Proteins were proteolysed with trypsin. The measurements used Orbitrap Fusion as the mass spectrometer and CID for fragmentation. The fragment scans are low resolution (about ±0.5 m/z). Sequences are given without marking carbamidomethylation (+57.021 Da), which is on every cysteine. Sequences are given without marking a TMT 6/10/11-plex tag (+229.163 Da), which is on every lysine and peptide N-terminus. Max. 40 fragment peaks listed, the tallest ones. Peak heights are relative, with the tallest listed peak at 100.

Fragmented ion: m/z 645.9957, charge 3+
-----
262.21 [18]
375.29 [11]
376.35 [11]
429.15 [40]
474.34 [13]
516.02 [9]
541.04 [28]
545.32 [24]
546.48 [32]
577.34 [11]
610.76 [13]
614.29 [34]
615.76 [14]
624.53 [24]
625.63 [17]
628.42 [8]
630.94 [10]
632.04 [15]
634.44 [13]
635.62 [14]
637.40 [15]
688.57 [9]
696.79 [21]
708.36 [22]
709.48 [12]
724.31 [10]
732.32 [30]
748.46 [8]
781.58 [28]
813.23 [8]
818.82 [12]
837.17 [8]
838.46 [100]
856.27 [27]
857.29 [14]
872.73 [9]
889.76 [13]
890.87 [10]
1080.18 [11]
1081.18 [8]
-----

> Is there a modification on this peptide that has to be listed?
Yes, it bears oxidation on M2.

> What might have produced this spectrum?
SM[Oxidation]LMEQDPDVAVTVR - fairly high; else SMLM[Oxidation]EQDPDVAVTVR - very low
Same sequence; the site is what is uncertain.

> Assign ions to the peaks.
375.29 → y3
429.15 → y8^2
474.34 → y4
541.04 → b7^2
545.32 → y5
577.34 → b3
696.79 → b10^2
708.36 → b4
709.48 → b4 isotope
732.32 → b11^2
781.58 → b12^2

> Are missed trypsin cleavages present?
No missed cleavages.

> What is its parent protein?
Nucleolar complex protein 3 homolog (NOC3L, Q8WTT2), residues 241 to 255.

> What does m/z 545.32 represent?
Identity of m/z 545.32: y5 - the last 5 residues (AVTVR), charge 1+.